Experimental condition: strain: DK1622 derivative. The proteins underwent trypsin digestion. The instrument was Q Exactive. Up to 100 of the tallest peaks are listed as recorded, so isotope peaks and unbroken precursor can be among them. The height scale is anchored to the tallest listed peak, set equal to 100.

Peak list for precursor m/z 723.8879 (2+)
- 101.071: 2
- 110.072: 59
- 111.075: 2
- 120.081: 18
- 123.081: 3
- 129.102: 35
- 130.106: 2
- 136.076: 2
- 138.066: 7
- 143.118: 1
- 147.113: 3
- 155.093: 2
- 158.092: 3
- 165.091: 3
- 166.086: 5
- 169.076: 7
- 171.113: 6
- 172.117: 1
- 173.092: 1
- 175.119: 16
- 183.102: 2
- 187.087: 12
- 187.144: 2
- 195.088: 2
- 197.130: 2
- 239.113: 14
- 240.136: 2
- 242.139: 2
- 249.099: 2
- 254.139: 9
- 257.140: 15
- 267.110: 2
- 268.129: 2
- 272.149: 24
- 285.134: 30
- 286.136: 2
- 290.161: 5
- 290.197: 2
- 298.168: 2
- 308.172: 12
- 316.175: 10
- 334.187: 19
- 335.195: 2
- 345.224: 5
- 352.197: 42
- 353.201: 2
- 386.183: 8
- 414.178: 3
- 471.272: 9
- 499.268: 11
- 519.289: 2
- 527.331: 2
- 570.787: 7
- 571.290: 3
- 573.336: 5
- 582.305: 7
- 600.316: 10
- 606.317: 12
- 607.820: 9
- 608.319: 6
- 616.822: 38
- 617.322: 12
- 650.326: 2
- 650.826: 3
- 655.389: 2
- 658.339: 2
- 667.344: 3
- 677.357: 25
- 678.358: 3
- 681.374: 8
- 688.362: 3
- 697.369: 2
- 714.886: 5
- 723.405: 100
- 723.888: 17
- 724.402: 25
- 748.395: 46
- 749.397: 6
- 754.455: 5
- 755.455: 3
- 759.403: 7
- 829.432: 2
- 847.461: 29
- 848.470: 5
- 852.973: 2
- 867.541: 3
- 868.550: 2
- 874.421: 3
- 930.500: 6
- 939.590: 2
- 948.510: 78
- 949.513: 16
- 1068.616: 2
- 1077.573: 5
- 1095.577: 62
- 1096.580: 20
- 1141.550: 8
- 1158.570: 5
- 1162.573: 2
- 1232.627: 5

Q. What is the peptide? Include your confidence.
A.
1) LTHFTVAASSLSGR	confident, 98%

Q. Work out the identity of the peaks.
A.
  175.119 y1
  519.289 y5
  606.317 y6
  677.357 y7
  748.395 y8
  847.461 y9
  948.510 y10
  1095.577 y11
  1232.627 y12
  616.822 y12++
  667.344 y13++
  352.197 b3
  499.268 b4
  600.316 b5
  158.092 y1-NH3
  930.500 y10-H2O
  1077.573 y11-H2O
  607.820 y12-H2O++
  658.339 y13-H2O++
  197.130 b2-H2O
  334.187 b3-H2O
  582.305 b5-H2O
  681.374 b6-H2O
  187.144 a2
  471.272 a4
  714.886 prec-H2O++
  723.888 prec++
  143.118 internal VA-CO
  171.113 internal VA
  239.113 internal TH
  257.140 internal HF-CO
  285.134 internal HF
  386.183 internal THF
  110.072 immonium H
  120.081 immonium F
  111.075 immonium H isotope
  172.117 internal VA isotope
  286.136 internal HF isotope
  353.201 b3 isotope
  608.319 y12-H2O++ isotope
  617.322 y12++ isotope
  678.358 y7 isotope
  749.397 y8 isotope
  848.470 y9 isotope
  949.513 y10 isotope
  1096.580 y11 isotope

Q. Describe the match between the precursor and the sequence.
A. m/z (calc) = 723.8886; error = -1.0 ppm.

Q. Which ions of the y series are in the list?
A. y1, y5, y6, y7, y8, y9, y10, y11, y12 and y13.

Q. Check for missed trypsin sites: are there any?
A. Missed sites: 0.